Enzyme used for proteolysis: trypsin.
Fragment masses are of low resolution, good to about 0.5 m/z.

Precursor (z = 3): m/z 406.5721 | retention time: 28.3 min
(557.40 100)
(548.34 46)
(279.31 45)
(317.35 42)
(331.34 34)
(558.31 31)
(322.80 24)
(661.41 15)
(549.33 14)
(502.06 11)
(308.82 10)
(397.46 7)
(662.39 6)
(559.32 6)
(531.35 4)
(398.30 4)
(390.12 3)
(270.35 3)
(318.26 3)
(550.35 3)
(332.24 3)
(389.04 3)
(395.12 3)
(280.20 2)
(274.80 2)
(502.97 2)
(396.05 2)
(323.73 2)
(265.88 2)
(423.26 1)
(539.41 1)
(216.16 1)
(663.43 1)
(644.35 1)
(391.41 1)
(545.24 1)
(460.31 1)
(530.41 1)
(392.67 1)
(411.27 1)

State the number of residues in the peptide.
11 residues long.

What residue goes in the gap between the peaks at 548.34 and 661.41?
It works out to 113.07, which fits leucine or isoleucine (L/I) (residue mass 113.08).

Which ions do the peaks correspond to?
| m/z | ion |
|---|---|
| 557.40 | y5 |
| 279.31 | y5²⁺ |
| 502.06 | y9²⁺ |
| 548.34 | b5 |
| 274.80 | b5²⁺ |
| 661.41 | b6 |
| 331.34 | b6²⁺ |
| 549.33 | b5 M+1 |
| 558.31 | y5 M+1 |
| 662.39 | b6 M+1 |

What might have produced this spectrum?
  SKFNAIPANKK - very strong

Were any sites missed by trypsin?
2, C-terminal to K2 and K10.

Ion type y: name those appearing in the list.
y5 and y9.

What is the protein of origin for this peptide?
Manganese ABC transporter substrate-binding protein (AX245_07420, A0A0H1ISD3, Streptococcus agalactiae), residues 189 to 199 (not unique: other genes encoding it, 1).

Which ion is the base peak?
Assignment for m/z 557.40: y5, i.e. the last 5 residues (PANKK), charge 1+.